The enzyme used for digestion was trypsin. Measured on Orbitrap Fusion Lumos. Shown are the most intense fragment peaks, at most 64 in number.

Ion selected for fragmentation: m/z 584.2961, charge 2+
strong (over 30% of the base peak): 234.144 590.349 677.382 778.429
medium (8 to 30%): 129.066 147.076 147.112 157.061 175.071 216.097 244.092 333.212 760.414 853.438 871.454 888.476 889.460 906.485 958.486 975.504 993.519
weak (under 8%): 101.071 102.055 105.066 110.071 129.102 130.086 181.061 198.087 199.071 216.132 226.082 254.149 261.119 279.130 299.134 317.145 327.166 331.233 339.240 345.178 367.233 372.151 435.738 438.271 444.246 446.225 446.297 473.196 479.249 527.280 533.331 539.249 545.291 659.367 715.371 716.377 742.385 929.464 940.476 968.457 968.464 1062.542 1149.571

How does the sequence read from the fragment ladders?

The precursor has m/z 584.2961 and charge 2+, which gives a neutral mass of 1166.578 Da.

From a start of water plus a proton (19.018), the y ions read from the C-terminal end:
y1 147.112: +128.094 = K
y2 234.144: +87.032 = S
y3 333.212: +99.068 = V
y4 446.297: +113.085 = L/I
y5 533.331: +87.034 = S
y6 590.349: +57.018 = G
y7 677.382: +87.033 = S
y8 778.429: +101.047 = T
y9 906.485: +128.056 = Q
y10 993.519: +87.034 = S
Subtracting the last y ion from MH+: 174.07 = a gap consistent with S + S

Together the steps give <gap 174.07>SQTSGSLVSK, with each open stretch written as its mass. Each L may be isoleucine.

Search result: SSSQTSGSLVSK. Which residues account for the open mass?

174.07 Da is SS, whose residues add up to 174.064.
The whole peptide comes to 1166.578 Da, against 1166.578 measured.

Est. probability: 99%
Peak assignments:
101.07: imm Q
129.10: y1-H2O
130.09: y1-NH3
147.08: a2
147.11: y1
157.06: b2-H2O
175.07: b2
198.09: int(SQ-H2O)
216.10: int(SQ)
216.13: y2-H2O
234.14: y2
244.09: b3-H2O
299.13: int(SQT-H2O)
317.15: int(SQT)
333.21: y3
345.18: int(SGSL)
372.15: b4-H2O
446.30: y4
473.20: b5-H2O
533.33: y5
590.35: y6
659.37: y7-H2O
677.38: y7
760.41: y8-H2O
778.43: y8
888.48: y9-H2O
889.46: y9-NH3
906.49: y9
975.50: y10-H2O
993.52: y10
1062.54: y11-H2O